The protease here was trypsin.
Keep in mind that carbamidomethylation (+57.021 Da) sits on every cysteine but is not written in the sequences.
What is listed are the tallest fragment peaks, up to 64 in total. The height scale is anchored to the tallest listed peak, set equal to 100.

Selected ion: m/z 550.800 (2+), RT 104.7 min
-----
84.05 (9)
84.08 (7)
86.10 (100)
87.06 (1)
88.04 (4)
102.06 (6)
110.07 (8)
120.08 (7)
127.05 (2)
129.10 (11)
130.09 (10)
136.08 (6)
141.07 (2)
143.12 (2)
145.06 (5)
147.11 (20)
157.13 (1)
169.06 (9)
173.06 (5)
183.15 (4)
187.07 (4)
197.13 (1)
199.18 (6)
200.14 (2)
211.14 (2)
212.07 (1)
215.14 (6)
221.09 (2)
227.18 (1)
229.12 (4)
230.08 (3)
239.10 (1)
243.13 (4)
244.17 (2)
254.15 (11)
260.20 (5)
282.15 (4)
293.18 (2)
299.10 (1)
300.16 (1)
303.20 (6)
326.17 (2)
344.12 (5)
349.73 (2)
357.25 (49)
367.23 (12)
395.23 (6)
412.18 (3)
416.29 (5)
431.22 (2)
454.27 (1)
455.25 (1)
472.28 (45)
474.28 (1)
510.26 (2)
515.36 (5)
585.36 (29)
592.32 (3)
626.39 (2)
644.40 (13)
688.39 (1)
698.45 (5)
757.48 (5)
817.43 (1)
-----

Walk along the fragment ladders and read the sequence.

The precursor ion at m/z 550.800 carries charge 2+, so its neutral mass is 1099.585 Da.

y ladder as read from the C-terminus, with water plus a proton (19.018) as the base:
y1 147.11: +128.09 = K
y(n) 303.20: +156.09 = a gap that fits R, or G + V (order open)
y(n) 416.29: +113.09 = L/I
y(n) 515.36: +99.07 = V
y(n) 644.40: +129.04 = E
y(n) 757.48: +113.08 = L/I
Last y ion to MH+: 343.11 = an unresolved gap

b series (read from the N-terminus; start 1.007, a proton):
b2 173.06: +172.05 = a gap that fits D + G (order open)
b3 230.08: +57.02 = G
b4 344.12: +114.04 = N

Together the steps give [172.05]GNLEVL[156.09]K, with each open stretch written as its mass. Any L could be I.

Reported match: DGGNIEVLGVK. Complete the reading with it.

Gap 172.05 -> DG (172.048)
Gap 156.09 -> GV (156.090)
Its calculated mass is 1099.587 Da, and the precursor gives 1099.585.

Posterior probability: 99%
Ion assignments:
ion	m/z
imm E-H2O	84.05
imm K-NH3	84.08
imm L/I	86.10
imm N	87.06
a1	88.04
imm E	102.06
y1-H2O	129.10
y1-NH3	130.09
a2	145.06
y1	147.11
b2	173.06
b3-H2O	212.07
b3	230.08
y3	303.20
b4	344.12
y4	416.29
y5	515.36
y6-H2O	626.39
y6	644.40
y7	757.48